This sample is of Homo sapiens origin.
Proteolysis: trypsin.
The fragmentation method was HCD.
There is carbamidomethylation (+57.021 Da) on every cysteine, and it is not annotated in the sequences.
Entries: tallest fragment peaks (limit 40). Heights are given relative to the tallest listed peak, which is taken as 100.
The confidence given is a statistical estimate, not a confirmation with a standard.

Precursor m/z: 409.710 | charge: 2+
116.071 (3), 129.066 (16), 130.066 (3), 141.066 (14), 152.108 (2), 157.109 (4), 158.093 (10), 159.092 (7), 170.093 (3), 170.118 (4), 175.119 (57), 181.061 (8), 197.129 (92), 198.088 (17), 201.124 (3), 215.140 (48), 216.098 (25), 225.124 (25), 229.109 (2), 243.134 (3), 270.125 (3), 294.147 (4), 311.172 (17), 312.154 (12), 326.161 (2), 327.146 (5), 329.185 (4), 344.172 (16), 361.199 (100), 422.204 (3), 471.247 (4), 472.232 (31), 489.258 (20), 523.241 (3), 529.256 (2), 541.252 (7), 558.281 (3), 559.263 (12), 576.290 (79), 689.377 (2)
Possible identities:
1) ELSQWR	99%
Modifications: none
Observed mass: 817.405 Da
Residues whose order the peaks leave open: none
Matched peaks:
m/z 157.109: y1-H2O
m/z 158.093: y1-NH3
m/z 159.092: immonium W
m/z 175.119: y1
m/z 198.088: internal SQ-H2O
m/z 201.124: internal LS
m/z 215.140: a2
m/z 216.098: internal SQ
m/z 225.124: b2-H2O
m/z 243.134: b2
m/z 311.172: internal LSQ-H2O
m/z 312.154: b3-H2O
m/z 329.185: internal LSQ
m/z 344.172: y2-NH3
m/z 361.199: y2
m/z 471.247: y3-H2O
m/z 472.232: y3-NH3
m/z 489.258: y3
m/z 558.281: y4-H2O
m/z 559.263: y4-NH3
m/z 576.290: y4
m/z 689.377: y5